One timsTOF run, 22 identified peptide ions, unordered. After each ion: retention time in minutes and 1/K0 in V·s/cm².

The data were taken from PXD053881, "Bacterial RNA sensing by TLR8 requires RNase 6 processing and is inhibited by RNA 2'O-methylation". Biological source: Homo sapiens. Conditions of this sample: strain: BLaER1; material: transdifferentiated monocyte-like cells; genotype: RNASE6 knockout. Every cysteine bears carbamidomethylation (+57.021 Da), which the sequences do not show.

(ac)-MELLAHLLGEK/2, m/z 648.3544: 90.7 min, 1/K0 0.942
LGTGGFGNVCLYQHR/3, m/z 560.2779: 49.6 min, 1/K0 0.815
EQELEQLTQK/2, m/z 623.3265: 29.3 min, 1/K0 0.912
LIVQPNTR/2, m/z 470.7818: 18.0 min, 1/K0 0.831
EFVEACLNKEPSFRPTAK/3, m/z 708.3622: 45.4 min, 1/K0 0.921
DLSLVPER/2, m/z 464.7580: 45.4 min, 1/K0 0.809
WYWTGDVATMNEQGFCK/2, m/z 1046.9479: 76.1 min, 1/K0 1.141
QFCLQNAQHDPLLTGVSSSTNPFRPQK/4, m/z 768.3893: 69.4 min, 1/K0 1.039
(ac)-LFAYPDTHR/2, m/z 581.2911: 52.1 min, 1/K0 0.899
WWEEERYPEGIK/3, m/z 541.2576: 48.9 min, 1/K0 0.757
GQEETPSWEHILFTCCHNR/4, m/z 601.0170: 64.8 min, 1/K0 0.850
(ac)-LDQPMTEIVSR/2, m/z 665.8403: 62.4 min, 1/K0 0.950
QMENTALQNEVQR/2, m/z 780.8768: 27.7 min, 1/K0 1.003
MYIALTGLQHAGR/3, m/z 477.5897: 53.1 min, 1/K0 0.815
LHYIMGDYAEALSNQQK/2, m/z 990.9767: 60.5 min, 1/K0 1.141
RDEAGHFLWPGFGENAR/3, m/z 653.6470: 61.0 min, 1/K0 0.846
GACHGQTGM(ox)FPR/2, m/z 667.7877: 8.0 min, 1/K0 0.946
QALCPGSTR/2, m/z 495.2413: 8.4 min, 1/K0 0.812
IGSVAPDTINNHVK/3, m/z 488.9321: 23.2 min, 1/K0 0.783
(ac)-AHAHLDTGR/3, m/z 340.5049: 4.7 min, 1/K0 0.699
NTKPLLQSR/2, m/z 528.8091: 7.7 min, 1/K0 0.877
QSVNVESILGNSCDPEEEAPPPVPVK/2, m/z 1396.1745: 75.5 min, 1/K0 1.403